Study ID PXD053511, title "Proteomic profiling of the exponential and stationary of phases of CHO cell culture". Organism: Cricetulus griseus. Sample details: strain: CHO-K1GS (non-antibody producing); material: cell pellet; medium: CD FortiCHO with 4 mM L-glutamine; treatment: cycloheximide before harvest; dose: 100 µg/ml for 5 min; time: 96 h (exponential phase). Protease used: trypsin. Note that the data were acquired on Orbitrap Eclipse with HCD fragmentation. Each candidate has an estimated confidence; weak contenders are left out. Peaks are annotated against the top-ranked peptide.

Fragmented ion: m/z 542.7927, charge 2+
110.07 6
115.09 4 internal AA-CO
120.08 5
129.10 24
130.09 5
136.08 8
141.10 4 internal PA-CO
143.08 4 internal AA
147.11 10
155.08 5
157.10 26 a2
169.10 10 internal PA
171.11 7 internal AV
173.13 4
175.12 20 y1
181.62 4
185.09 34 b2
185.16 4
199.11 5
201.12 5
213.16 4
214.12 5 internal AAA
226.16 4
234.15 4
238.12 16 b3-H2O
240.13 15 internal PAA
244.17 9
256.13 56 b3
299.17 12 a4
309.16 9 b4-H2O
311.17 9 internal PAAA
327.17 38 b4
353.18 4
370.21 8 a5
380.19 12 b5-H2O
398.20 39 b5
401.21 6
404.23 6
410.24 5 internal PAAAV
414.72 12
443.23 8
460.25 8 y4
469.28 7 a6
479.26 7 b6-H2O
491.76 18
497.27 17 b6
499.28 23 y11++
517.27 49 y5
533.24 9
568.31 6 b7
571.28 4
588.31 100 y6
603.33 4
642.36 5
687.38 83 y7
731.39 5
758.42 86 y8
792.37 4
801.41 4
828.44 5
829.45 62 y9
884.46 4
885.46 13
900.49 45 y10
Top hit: SPAAAVAGGVER 99%
PTMs: none
Molecular formula: C45H77N15O16
Theoretical neutral mass: 1083.5673 Da
Mass error: +3.3 ppm
Bonds covered: 9 of 11
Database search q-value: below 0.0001
Neutral mass: 1083.571 Da
Order not shown by the fragments: G9-E11